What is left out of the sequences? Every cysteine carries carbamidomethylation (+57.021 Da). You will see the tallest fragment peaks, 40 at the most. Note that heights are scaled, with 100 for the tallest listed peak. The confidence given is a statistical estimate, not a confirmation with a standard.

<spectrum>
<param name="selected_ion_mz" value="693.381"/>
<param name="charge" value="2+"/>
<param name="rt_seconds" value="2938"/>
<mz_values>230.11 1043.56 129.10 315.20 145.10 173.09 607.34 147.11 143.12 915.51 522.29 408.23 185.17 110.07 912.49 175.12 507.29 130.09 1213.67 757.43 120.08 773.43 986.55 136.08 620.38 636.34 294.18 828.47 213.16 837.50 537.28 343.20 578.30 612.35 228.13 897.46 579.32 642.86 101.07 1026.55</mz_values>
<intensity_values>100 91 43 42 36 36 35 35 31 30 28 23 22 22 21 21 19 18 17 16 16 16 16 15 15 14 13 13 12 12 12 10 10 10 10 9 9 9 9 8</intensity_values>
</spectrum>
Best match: TAGIGASAHLVNFK (prob. 0.99)
Elemental formula: C62H100N18O18 | Bonds covered: 12 of 13 | From protein: Nicotinamide phosphoribosyltransferase (NAMPT, P43490) | Residues: 203-216 | Organism: Homo sapiens | Observed mass: 1384.747 Da | Residues the ladder does not order: A8-H9
Assignments:
b3: 230.11
y10: 1043.56
y1-H2O: 129.10
a4: 315.20
a2: 145.10
b2: 173.09
y12++: 607.34
y1: 147.11
y8: 915.51
y10++: 522.29
y3: 408.23
int. LV-CO: 185.17
imm H: 110.07
y4: 507.29
y1-NH3: 130.09
y12: 1213.67
imm F: 120.08
y9: 986.55
y5: 620.38
y2: 294.18
y7: 828.47
int. LV: 213.16
b4: 343.20
int. GIG: 228.13
y13++: 642.86
y10-NH3: 1026.55

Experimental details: The sample material stems from Homo sapiens. Sample conditions: material: bladder tissue; method: LC-MS/MS, Q Exactive HF. Ion dissociation was performed by HCD.